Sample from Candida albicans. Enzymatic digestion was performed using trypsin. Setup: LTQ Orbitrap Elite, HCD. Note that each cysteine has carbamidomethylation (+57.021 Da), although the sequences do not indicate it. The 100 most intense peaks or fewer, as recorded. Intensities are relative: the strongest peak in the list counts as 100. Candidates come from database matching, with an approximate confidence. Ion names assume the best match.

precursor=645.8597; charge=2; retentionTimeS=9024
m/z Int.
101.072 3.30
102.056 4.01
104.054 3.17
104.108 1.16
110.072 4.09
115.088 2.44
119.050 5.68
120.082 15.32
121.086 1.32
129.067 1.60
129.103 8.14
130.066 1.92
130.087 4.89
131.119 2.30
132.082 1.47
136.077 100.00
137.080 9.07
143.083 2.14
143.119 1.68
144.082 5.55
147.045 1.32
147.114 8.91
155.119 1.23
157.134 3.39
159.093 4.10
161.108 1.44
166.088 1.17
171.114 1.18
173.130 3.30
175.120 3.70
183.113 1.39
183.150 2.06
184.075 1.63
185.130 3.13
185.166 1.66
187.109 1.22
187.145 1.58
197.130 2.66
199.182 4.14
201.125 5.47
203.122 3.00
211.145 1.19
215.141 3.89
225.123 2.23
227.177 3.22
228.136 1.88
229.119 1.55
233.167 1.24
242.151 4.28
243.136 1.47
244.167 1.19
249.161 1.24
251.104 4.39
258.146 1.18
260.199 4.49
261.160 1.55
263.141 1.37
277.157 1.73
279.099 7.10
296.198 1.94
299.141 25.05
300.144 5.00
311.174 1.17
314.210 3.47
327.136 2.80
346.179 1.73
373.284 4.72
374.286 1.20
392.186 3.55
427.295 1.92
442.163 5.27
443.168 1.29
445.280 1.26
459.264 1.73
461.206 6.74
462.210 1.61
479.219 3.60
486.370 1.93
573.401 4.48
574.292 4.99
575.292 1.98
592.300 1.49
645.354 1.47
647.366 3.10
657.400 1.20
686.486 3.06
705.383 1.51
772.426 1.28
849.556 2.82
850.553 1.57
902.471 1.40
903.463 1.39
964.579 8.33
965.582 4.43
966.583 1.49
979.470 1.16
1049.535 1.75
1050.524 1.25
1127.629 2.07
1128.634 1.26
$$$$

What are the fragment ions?
y1-H2O 129.103
y1-NH3 130.087
immonium Y 136.077
immonium Y 13C 137.080
y1 147.114
internal LS-CO 173.130
internal LS-H2O 183.113
internal IL-CO 199.182
internal LS 201.125
internal IL 227.177
internal YL-CO 249.161
internal YD-CO 251.104
y2 260.199
internal YL 277.157
internal YD 279.099
internal LSI-H2O 296.198
a2 299.141
a2 13C 300.144
internal LSI 314.210
b2 327.136
y3 373.284
y3 13C 374.286
internal DYL 392.186
internal LSIL 427.295
b3 442.163
b3 13C 443.168
internal DYLS 479.219
y4 486.370
y5 573.401
y6 686.486
y7 849.556
y7 13C 850.553
y8 964.579
y8 13C 965.582
y8 13C2 966.583

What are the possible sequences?
YYDYLSILLK
Confidence: probable, 90%
Alternative assignments: none found

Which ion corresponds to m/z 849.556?
Assignment for m/z 849.556: y7, i.e. the last 7 residues (YLSILLK), charge 1+.

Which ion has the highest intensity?
For m/z 136.077, the assignment is immonium Y: the immonium ion of tyrosine.

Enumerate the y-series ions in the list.
y1, y2, y3, y4, y5, y6, y7 and y8.

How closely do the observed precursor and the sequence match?
The error is +10.9 ppm relative to the theoretical m/z of 645.8526.